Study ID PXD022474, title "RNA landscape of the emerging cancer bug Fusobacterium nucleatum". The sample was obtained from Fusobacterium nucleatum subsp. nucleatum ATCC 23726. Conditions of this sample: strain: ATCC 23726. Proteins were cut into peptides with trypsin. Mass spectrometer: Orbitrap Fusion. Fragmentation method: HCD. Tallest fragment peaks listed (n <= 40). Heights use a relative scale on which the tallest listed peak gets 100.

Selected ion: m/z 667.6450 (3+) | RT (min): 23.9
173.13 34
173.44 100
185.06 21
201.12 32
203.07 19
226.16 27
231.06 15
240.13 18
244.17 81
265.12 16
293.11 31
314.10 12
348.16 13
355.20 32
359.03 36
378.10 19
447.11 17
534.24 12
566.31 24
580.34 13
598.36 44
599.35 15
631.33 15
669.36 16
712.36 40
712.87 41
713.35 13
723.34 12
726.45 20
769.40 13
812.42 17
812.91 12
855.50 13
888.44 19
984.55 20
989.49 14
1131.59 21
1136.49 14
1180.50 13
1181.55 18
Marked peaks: y2 +PK (244.17) | y5 +PKE (598.36) | y6 +K (726.45) | y7 +E (855.50) | y8 +E (984.55) | y9 +F (1131.59) | y9^2 (566.31) | y11^2 +YE (712.36) | y13^2 +SI (812.42) | b2 +DD (231.06) | b3 +M(ox) (378.10) | y2-H2O (226.16) | y3-H2O (355.20) | y5-H2O (580.34) | b3-CH4SO (314.10) | b4-H2O (447.11) | a2 (203.07) | int(SI-CO) (173.13) | int(SI) (201.12) | int(YE-CO) (265.12) | int(YE) (293.11) | int(M(ox)SI) (348.16) | y11^2 isotope (712.87)
Shortlist:
#1 DDM(ox)SIYEFEEKPKEPK [0.99]
Modifications: oxidation on M3 | Elemental formula: C88H133N19O32S | Monoisotopic mass: 1999.9085 Da | Matched intensity: 62% | Order taken from the database: S4-I5, Y6-E7, P12-E14, P15-K16